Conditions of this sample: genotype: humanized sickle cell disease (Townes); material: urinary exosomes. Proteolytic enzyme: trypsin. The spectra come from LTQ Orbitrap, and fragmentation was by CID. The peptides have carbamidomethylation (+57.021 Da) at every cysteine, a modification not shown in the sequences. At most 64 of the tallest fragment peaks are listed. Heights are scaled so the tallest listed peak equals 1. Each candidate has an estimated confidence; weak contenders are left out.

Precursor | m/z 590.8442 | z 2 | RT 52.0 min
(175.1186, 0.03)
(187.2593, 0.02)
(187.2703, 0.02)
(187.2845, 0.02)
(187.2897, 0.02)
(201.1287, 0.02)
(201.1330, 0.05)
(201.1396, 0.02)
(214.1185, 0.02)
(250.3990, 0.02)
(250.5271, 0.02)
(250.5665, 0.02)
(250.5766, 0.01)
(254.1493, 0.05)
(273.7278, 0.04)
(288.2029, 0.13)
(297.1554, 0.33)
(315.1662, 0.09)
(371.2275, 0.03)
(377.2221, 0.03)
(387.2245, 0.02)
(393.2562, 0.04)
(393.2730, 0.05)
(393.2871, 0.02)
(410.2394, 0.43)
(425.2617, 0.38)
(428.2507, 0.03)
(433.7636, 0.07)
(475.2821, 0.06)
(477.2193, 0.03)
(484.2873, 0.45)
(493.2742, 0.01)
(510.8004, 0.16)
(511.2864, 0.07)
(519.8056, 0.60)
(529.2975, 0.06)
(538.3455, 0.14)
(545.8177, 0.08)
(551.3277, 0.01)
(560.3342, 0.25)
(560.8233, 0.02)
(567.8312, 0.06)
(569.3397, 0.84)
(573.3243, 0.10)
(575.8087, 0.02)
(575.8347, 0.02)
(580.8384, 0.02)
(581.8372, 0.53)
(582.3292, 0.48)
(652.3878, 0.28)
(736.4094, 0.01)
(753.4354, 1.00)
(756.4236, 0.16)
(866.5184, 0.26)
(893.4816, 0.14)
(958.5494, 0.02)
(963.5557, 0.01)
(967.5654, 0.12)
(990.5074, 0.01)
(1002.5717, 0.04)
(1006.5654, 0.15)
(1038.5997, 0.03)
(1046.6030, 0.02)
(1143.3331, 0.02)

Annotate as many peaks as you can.
175.1186 -> y(1)+; 288.2029 -> y(2)+; 425.2617 -> y(3)+; 538.3455 -> y(4)+; 652.3878 -> y(5)+; 753.4354 -> y(6)+; 377.2221 -> y(6)++; 866.5184 -> y(7)+; 433.7636 -> y(7)++; 967.5654 -> y(8)+; 484.2873 -> y(8)++; 1038.5997 -> y(9)+; 519.8056 -> y(9)++; 214.1185 -> b(2)+; 315.1662 -> b(3)+; 428.2507 -> b(4)+; 529.2975 -> b(5)+; 756.4236 -> b(7)+; 893.4816 -> b(8)+; 1006.5654 -> b(9)+; 736.4094 -> y(6)-NH3+; 475.2821 -> y(8)-H2O++; 510.8004 -> y(9)-H2O++; 297.1554 -> b(3)-H2O+; 410.2394 -> b(4)-H2O+; 511.2864 -> b(5)-H2O+; 581.8372 -> precursor-H2O++; 582.3292 -> precursor-NH3++; 387.2245 -> int ATIT

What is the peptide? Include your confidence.
[+43.0058]-VATITNIHLR (0.85)

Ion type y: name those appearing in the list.
y1, y2, y3, y4, y5, y6, y7, y8 and y9.

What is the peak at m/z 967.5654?
Ion: y(8)+. m/z: 967.5654. Corresponds to the last 8 residues (TITNIHLR), charge 1+.

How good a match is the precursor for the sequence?
We calculate m/z 590.8435, so the error is +1.2 ppm.